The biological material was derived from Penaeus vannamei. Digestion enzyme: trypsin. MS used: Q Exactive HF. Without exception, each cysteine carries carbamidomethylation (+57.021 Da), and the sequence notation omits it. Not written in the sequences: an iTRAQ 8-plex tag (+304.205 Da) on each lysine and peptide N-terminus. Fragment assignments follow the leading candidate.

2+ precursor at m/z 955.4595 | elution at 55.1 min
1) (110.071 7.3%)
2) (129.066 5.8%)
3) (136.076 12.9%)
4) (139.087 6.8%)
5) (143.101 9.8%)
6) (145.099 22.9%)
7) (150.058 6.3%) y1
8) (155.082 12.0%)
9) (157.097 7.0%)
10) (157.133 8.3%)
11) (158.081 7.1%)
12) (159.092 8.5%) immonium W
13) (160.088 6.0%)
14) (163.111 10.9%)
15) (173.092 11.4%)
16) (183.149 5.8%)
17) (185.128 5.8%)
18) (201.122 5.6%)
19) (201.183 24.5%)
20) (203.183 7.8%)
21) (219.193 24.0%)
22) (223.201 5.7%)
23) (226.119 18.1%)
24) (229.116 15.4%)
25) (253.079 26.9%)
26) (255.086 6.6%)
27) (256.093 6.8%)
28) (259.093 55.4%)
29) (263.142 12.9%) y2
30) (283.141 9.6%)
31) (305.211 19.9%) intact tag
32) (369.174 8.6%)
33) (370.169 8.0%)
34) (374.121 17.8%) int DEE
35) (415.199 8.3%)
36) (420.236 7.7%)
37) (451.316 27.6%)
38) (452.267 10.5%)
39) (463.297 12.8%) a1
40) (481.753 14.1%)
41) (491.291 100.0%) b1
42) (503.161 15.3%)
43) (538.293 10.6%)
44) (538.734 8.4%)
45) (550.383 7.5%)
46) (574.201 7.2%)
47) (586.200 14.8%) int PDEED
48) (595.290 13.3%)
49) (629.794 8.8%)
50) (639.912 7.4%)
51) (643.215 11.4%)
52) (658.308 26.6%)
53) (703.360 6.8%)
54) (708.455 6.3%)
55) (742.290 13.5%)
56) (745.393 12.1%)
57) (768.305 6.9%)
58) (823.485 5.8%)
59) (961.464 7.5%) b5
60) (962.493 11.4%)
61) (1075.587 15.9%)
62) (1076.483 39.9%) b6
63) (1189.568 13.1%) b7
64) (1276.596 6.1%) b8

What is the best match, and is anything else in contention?
1. WPDEEDLSGAATALM: very high, 99%

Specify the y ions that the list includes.
y1 and y2.

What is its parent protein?
Putative Prolyl 4-hydroxylase alpha-1 subunit (C7M84_015849, A0A423U9H4), residues 325 to 339.

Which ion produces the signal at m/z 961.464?
You are looking at b5 at m/z 961.464, which corresponds to the first 5 residues (WPDEE), charge 1+.